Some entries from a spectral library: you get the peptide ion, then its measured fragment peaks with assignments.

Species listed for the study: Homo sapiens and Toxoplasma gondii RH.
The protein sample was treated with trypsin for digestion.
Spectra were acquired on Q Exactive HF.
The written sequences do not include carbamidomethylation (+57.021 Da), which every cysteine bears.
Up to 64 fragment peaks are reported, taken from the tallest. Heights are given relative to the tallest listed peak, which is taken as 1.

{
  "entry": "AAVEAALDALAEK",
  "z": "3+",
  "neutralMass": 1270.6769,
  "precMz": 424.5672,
  "peaks": {"759.422": [0.09, "y7"],"755.383": 0.15,"728.391": 0.03,"704.375": 1.00,"687.346": 0.09,"684.357": 0.06,"649.367": 0.33,"646.341": [0.40, "y6"],"642.431": 0.06,"628.329": [0.04, "y6-H2O"],"614.294": 0.08,"611.312": 0.04,"605.378": 0.04,"595.333": 0.03,"549.244": 0.04,"548.354": 0.04,"536.285": 0.23,"533.287": 0.03,"531.314": [0.15, "y5"],"520.278": 0.03,"513.257": 0.09,"485.254": 0.07,"482.224": 0.03,"478.215": 0.06,"468.246": 0.04,"460.280": [0.10, "y4"],"446.728": 0.14,"442.226": [0.08, "b5"],"438.706": 0.05,"421.257": 0.18,"414.197": 0.04,"407.198": 0.06,"398.719": 0.05,"397.209": 0.04,"395.268": 0.04,"389.188": 0.10,"371.194": [0.10, "b4"],"367.198": 0.04,"363.185": 0.05,"347.193": [0.15, "y3"],"343.161": 0.06,"330.181": 0.03,"325.152": 0.05,"300.156": [0.11, "AVE internal"],"282.183": 0.08,"278.154": 0.09,"276.155": [0.05, "y2"],"267.150": 0.04,"258.144": [0.06, "y2-H2O"],"251.151": 0.05,"242.150": [0.03, "b3"],"235.108": 0.12,"229.119": 0.05,"209.105": 0.03,"182.061": 0.04,"175.119": 0.07,"171.092": 0.04,"147.113": [0.07, "y1"],"144.081": 0.17,"136.076": 0.05,"130.087": [0.04, "y1-NH3"],"129.103": [0.06, "y1-H2O"],"120.081": 0.08,"110.072": 0.03}
}
ID confidence: 99%

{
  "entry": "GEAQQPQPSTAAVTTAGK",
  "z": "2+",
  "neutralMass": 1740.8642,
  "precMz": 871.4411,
  "peaks": {"1334.558": 0.07,"1318.556": 0.84,"1300.559": 0.12,"1228.656": [1.00, "y13"],"1221.509": 0.28,"1193.600": 0.05,"1164.486": 0.08,"1076.484": 0.04,"1035.439": 0.14,"1017.417": 0.08,"1003.543": [0.68, "y11"],"1000.379": 0.06,"911.429": 0.03,"906.395": [0.63, "b9-NH3"],"888.382": 0.08,"853.433": 0.03,"844.405": 0.03,"836.409": 0.04,"830.536": 0.02,"812.487": 0.02,"809.328": 0.05,"784.342": 0.02,"782.345": 0.03,"781.641": 0.02,"774.375": 0.02,"758.677": 0.03,"752.390": 0.05,"739.799": 0.08,"732.005": 0.03,"730.790": 0.02,"725.353": 0.03,"722.322": 0.02,"718.418": 0.03,"697.322": 0.02,"695.306": 0.07,"669.849": [0.04, "y14-H2O++"],"659.782": 0.08,"654.314": 0.05,"647.372": [0.02, "y7"],"646.351": 0.04,"628.319": 0.02,"623.799": 0.04,"588.204": 0.03,"576.334": [0.04, "y6"],"573.198": 0.03,"563.330": 0.02,"535.271": 0.02,"527.282": [0.03, "PSTAAV internal"],"514.229": [0.04, "b5"],"496.213": [0.03, "b5-H2O"],"477.268": [0.05, "y5"],"454.227": 0.02,"423.169": 0.05,"413.167": 0.04,"386.167": [0.04, "b4"],"369.142": [0.02, "b4-NH3"],"263.139": 0.04,"258.108": [0.02, "b3"],"257.125": [0.02, "QQ internal"],"235.145": 0.05,"226.119": [0.03, "QP internal"],"200.103": [0.02, "AQ internal"],"187.072": [0.02, "b2"],"133.043": 0.02}
}
ID confidence: 99%

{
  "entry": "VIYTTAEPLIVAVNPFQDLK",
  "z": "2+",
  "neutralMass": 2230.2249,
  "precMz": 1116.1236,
  "peaks": {"1582.897": [0.17, "y14"],"1453.845": [1.00, "y13"],"1358.619": 0.06,"1243.692": [0.07, "y11"],"1201.684": 0.09,"1150.559": 0.08,"1130.621": [0.27, "y10"],"1066.540": 0.05,"1045.565": 0.15,"1037.568": 0.14,"1031.552": [0.22, "y9"],"984.534": 0.04,"960.517": [0.17, "y8"],"932.474": 0.06,"927.522": 0.04,"861.444": [0.27, "y7"],"844.428": [0.08, "y7-NH3"],"831.416": 0.03,"779.386": 0.04,"747.406": [0.44, "y6"],"663.319": 0.02,"650.353": [0.03, "y5"],"647.310": 0.03,"633.336": [0.02, "y5-NH3"],"623.371": 0.02,"613.333": 0.04,"601.283": 0.03,"593.407": [0.02, "PLIVAV internal"],"566.248": 0.02,"560.302": [0.02, "b5-H2O"],"551.259": 0.03,"548.233": 0.02,"536.277": 0.01,"503.279": [0.02, "y4"],"494.337": [0.03, "PLIVA internal"],"488.216": [0.05, "PFQD internal"],"477.274": [0.01, "b4"],"461.241": 0.01,"437.207": [0.02, "YTTA internal"],"435.263": 0.01,"423.298": [0.02, "PLIV internal"],"376.227": [0.02, "b3"],"373.188": [0.02, "PFQ internal"],"348.156": 0.02,"346.176": 0.01,"330.146": 0.01,"324.228": [0.02, "PLI internal"],"302.135": [0.01, "TAE internal"],"300.157": 0.01,"256.129": 0.01,"213.160": [0.02, "b2"],"211.146": [0.01, "PL internal"]}
}
ID confidence: 99%